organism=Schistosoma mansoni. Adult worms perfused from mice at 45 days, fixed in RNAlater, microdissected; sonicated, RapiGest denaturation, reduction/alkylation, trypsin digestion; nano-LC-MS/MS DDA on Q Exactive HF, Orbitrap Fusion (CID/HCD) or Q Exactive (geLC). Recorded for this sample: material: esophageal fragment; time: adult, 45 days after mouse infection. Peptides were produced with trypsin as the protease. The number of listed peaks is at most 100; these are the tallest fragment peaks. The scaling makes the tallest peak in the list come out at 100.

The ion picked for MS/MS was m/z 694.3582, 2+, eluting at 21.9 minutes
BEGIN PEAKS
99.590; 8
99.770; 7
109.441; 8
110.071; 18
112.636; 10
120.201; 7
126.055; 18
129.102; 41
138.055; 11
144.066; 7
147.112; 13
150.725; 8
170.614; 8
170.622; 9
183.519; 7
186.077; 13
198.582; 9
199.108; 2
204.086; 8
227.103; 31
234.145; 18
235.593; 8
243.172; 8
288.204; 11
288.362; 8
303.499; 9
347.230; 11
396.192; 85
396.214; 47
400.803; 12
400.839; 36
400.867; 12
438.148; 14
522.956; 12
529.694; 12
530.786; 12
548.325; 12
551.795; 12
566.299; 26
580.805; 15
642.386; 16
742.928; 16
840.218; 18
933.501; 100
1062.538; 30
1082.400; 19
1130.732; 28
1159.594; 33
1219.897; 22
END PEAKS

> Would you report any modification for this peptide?
No.

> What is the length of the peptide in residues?
It has 12 residues.

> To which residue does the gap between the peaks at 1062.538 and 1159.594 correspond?
The gap is 97.056, which matches proline (P), residue mass 97.053.

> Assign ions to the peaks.
147.112 y(1); 234.145 y(2); 347.230 y(3); 933.501 y(8); 1062.538 y(9); 1159.594 y(10); 129.102 y(1)-H2O

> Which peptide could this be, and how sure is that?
{"IDPESNQEKLSK": "confident"}

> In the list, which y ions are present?
y1, y2, y3, y8, y9 and y10.